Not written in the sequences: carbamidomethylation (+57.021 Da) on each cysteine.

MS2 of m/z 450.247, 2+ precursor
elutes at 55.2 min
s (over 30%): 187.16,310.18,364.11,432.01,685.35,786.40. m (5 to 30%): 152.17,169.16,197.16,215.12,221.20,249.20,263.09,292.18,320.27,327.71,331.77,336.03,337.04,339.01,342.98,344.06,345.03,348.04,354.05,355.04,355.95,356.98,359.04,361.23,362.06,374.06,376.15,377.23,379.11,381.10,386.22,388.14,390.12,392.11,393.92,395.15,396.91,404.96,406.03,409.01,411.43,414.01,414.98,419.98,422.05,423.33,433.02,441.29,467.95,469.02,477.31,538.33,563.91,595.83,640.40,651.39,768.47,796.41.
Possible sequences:
1. LTFDIYK, high
Modified residues: none; Formula: C44H66N8O12; Monoisotopic mass: 898.4800 Da; Observed mass: 898.479 Da
Assignments: 187.16 [a2] | 197.16 [b2-H2O] | 215.12 [b2] | 292.18 [y2-H2O] | 310.18 [y2] | 362.06 [b3] | 423.33 [y3] | 441.29 [prec-H2O²⁺] | 477.31 [b4] | 538.33 [y4] | 685.35 [y5] | 768.47 [y6-H2O] | 786.40 [y6]

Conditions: Sample from Pogona vitticeps. The digest was prepared with trypsin. Acquired on Orbitrap Fusion Lumos. Fragment m/z values are accurate only to about 0.5.